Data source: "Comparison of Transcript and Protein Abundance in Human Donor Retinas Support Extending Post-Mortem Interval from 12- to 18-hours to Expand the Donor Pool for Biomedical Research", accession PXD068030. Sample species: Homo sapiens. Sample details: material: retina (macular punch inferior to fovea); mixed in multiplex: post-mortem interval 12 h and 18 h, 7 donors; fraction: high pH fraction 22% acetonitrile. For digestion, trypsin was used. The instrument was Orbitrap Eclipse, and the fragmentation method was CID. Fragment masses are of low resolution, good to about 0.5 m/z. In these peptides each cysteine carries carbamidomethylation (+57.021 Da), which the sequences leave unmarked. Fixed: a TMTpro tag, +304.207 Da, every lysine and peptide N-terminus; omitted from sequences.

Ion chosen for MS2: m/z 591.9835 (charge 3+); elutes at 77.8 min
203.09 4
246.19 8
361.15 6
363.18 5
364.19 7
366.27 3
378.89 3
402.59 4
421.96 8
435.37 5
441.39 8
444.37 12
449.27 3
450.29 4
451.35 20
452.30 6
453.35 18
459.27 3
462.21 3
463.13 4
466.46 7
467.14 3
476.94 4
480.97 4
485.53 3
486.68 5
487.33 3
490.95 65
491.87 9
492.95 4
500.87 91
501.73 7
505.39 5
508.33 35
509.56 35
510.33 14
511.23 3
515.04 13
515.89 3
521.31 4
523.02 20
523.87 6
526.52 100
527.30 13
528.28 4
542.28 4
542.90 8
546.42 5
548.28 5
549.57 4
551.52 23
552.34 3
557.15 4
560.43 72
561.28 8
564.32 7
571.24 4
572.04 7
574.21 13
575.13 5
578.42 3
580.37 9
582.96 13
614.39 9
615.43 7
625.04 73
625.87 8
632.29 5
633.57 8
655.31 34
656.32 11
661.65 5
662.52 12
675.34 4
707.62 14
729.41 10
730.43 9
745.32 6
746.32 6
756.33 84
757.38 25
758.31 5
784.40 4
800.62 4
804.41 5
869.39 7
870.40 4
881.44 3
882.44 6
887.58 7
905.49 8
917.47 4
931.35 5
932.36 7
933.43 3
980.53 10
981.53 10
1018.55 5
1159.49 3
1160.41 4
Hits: {"LQEETITFFDAR": "very strong, 99%"}
Molecular formula: C74[13C]7H125N17[15N]2O25
Calculated monoisotopic mass: 1772.9270 Da
Precursor error: +1.0 ppm
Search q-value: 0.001
Protein: Protein AHNAK2 (AHNAK2, Q8IVF2)
Residues: 5726-5737
Precursor neutral mass: 1772.929 Da
Residues whose order the peaks leave open: L1-Q2, A11-R12
Fragment ions:
b6-18^2: 500.87
y6: 756.33
b8-18^2: 625.04
b7^2: 560.43
b6^2: 509.56
y4: 508.33
y5: 655.31
y6+i: 757.38
b7-18^2: 551.52
b5^2: 453.35
b9^2: 707.62
y5+i: 656.32
b5: 905.49
y2: 246.19
y7: 869.39
y3: 361.15
b4: 804.41
y7^2: 435.37
b6: 1018.55
b2: 546.42
b3: 675.34
y7+i: 870.40